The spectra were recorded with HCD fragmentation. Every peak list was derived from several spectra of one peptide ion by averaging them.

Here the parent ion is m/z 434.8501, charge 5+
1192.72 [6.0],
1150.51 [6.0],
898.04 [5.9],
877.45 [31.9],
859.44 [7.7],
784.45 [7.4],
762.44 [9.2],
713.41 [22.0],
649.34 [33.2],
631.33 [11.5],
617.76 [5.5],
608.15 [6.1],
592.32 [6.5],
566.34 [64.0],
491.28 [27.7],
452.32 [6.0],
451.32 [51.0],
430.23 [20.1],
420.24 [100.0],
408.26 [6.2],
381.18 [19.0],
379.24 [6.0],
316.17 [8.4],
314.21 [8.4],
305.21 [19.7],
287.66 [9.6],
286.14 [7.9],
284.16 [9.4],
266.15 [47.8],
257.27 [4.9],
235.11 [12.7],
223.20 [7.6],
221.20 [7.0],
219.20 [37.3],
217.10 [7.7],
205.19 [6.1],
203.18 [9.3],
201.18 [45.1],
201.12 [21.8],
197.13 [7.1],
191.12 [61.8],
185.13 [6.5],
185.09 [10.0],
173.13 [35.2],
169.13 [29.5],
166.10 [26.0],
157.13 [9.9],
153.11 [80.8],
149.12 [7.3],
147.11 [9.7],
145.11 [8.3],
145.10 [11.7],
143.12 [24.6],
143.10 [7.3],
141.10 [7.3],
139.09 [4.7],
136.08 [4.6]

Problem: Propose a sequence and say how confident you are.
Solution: (itraq8)-DATGIDPVSLIAFDK(itraq8)
Chance of being right: 0.99

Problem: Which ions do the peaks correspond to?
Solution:
266.15  internal-PVS-H2O
284.16  internal-PVS
286.14  internal-GID
305.21  whole tag
314.21  internal-SLI
420.24  b1
451.32  y1
452.32  y1 iso1
491.28  b2
566.34  y2
592.32  b3
631.33  b4-H2O
649.34  b4
713.41  y3
762.44  b5
784.45  y4
859.44  b6-H2O
877.45  b6

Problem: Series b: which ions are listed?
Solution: b1, b2, b3, b4, b5 and b6.

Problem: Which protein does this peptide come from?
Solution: Large ribosomal subunit protein uL4 (rplD, P60723), residues 171 to 185.

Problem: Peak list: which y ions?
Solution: y1, y2, y3 and y4.